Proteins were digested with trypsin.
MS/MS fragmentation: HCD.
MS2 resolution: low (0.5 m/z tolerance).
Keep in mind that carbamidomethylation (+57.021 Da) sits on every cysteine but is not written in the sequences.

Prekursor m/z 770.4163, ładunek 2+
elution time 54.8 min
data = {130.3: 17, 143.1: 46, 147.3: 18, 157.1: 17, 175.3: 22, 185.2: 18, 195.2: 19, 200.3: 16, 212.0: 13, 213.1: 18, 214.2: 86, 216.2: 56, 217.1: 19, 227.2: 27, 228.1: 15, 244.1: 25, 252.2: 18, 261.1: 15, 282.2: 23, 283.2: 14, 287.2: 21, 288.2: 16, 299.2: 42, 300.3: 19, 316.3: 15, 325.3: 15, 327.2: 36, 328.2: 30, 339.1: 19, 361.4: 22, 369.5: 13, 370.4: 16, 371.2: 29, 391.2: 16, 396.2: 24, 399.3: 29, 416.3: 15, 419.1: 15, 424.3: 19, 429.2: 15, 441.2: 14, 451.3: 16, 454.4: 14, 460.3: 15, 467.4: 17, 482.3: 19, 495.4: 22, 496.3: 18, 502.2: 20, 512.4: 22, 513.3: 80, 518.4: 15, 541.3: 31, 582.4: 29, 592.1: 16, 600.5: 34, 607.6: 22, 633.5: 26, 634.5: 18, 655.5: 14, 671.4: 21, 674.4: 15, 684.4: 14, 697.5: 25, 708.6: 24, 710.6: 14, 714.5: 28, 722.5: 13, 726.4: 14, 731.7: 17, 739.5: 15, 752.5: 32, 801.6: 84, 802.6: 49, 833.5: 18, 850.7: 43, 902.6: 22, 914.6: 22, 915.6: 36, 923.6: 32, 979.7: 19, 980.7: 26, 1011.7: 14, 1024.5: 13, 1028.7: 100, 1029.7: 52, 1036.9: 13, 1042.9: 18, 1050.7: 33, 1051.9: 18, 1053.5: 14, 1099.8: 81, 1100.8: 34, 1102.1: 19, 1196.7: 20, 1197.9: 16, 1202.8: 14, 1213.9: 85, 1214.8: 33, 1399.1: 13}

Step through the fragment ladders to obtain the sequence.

The precursor's neutral mass is 1538.818 Da, given m/z 770.4163 and charge 2+.

In the y series, reading runs from the C-terminus and begins at water plus a proton (19.018):
y1 175.3: +156.3 = R
y3 416.3: +241.0 = possibly K/Q + L/I
y4 513.3: +97.0 = P
y5 600.5: +87.2 = S
y6 714.5: +114.0 = N
y7 801.6: +87.1 = S
y8 914.6: +113.0 = L/I
y9 1028.7: +114.1 = N
y10 1099.8: +71.1 = A
y11 1213.9: +114.1 = N
The last y ion falls 325.9 short of MH+, which corresponds to possibly Y + Y

The b ions, taken from the N-terminus, build up from a proton (1.007):
b2 143.1: +142.1 = possibly A + A
b3 214.2: +71.1 = A
b4 327.2: +113.0 = L/I
b5 441.2: +114.0 = N
b6 512.4: +71.2 = A
b8 739.5: +227.1 = possibly A + R, or K/Q + V, or L/I + N

From these steps alone: [142.1]ALNANLSNSP[241.0]R. Any L could be I.

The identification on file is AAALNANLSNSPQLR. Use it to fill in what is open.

142.1: AA, 142.074 by calculation
241.0: QL, 241.143 by calculation
Whole peptide: calculated 1538.817 Da, measured 1538.818.

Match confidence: 99%
Identified fragments: 175.3 y1; 416.3 y3; 513.3 y4; 600.5 y5; 714.5 y6; 801.6 y7; 914.6 y8; 1028.7 y9; 1099.8 y10; 1213.9 y11; 607.6 y11^2; 143.1 b2; 214.2 b3; 327.2 b4; 441.2 b5; 512.4 b6; 739.5 b8; 399.3 y3-17; 582.4 y5-18; 697.5 y6-17; 1196.7 y11-17; 424.3 b5-17; 722.5 b8-17; 495.4 b6-17 or y4-18; 802.6 y7+i; 1029.7 y9+i; 1100.8 y10+i; 1197.9 y11-17+i; 1214.8 y11+i